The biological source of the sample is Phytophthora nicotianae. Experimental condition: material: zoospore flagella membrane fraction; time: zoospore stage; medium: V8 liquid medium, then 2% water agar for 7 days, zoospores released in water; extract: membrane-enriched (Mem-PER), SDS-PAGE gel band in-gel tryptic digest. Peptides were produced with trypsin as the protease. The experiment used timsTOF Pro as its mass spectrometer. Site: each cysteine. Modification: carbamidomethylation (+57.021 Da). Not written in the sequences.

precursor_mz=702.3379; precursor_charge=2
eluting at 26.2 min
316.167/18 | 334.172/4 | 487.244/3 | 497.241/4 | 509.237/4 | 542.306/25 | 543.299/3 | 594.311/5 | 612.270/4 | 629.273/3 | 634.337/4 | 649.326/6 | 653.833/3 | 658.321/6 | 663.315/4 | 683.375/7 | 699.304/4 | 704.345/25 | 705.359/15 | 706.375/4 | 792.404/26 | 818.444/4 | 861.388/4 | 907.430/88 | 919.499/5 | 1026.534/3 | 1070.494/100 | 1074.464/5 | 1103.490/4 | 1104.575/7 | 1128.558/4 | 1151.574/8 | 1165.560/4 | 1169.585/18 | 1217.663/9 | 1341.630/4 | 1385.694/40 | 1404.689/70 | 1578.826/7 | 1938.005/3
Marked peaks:
m/z 542.306: y5
m/z 792.404: y7 +SY
m/z 907.430: y8 +N[Deamidated]
m/z 1070.494: y9 +Y
m/z 497.241: b4
m/z 612.270: b5 +N[Deamidated]
m/z 699.304: b6 +S
m/z 316.167: b3-H2O
Sequence: FSVYN[Deamidated]SYPNVGR
Assignment confidence: 90%
Not ruled out: n/a
Chemical formula: C64H90N16O20
Theoretical neutral mass: 1402.6517 Da
Explained intensity: 47%
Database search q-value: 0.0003
From protein: Steroid-binding protein 3 (AM587_10003336, W2FUV4)
Taxon: Phytophthora nicotianae
Residues whose order the peaks leave open: F1-V3, P8-R12